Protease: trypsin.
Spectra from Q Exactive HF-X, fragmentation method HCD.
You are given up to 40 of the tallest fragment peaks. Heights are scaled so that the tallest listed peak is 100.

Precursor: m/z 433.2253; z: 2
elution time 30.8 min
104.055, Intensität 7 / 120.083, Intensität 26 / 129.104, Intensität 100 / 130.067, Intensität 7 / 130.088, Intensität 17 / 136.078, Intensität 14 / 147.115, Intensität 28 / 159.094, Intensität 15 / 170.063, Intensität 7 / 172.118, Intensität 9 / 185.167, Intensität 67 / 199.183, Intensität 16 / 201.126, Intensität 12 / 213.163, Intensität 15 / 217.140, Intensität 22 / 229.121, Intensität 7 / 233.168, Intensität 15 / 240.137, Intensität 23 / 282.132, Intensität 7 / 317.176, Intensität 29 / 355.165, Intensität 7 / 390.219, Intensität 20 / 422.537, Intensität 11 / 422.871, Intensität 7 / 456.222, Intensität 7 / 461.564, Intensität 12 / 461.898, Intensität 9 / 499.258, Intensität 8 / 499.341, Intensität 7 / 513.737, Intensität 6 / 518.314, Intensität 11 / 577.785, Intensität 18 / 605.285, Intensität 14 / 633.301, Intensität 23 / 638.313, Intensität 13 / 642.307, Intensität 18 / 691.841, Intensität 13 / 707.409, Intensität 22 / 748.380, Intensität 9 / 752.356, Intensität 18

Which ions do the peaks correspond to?
y1 +K (147.115), y5 (605.285), y6 +F (752.356), y1-NH3 (130.088), a2 (233.168), Imm-F (120.083)

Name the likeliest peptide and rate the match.
IFEEAEK (95%)

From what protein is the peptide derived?
asparagine synthase (glutamine-hydrolyzing) (asnB, A0AAW8RFJ6, Carnobacterium divergens), residues 430 to 436; it is shared, with other genes numbering 1.

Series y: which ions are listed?
y1, y5 and y6.

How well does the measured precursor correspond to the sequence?
The mass error is +15.2 ppm, as the calculated m/z is 433.2187.

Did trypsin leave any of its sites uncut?
Zero.